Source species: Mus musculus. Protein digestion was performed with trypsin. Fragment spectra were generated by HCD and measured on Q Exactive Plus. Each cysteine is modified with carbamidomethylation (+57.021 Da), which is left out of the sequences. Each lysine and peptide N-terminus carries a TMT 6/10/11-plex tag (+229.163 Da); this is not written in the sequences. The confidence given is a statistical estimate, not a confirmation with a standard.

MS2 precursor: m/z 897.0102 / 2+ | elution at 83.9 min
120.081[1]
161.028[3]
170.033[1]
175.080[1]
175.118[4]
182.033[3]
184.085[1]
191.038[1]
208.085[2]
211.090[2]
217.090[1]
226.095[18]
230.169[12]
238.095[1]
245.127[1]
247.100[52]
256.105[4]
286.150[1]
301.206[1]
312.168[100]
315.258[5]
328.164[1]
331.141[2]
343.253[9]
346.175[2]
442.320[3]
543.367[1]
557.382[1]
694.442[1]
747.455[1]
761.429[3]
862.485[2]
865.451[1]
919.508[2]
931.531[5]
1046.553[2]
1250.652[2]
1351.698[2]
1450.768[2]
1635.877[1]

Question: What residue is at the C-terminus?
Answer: R (arginine).

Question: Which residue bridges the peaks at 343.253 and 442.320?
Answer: The separation is 99.067, consistent with valine (V) at residue mass 99.068.

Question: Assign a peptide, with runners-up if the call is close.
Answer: IVTGFN[Deamidated]GIPFTIQR
Confidence: 99%

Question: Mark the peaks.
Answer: {"y1": 175.12, "y6": 761.43, "y8": 931.53, "y9": 1046.55, "y11": 1250.65, "y12": 1351.70, "y13": 1450.77, "b1": 343.25, "b2": 442.32, "b3": 543.37, "b5": 747.46, "b6": 862.49, "b7": 919.51, "y2-NH3": 286.15, "a1": 315.26, "imm F": 120.08, "intact tag": 230.17}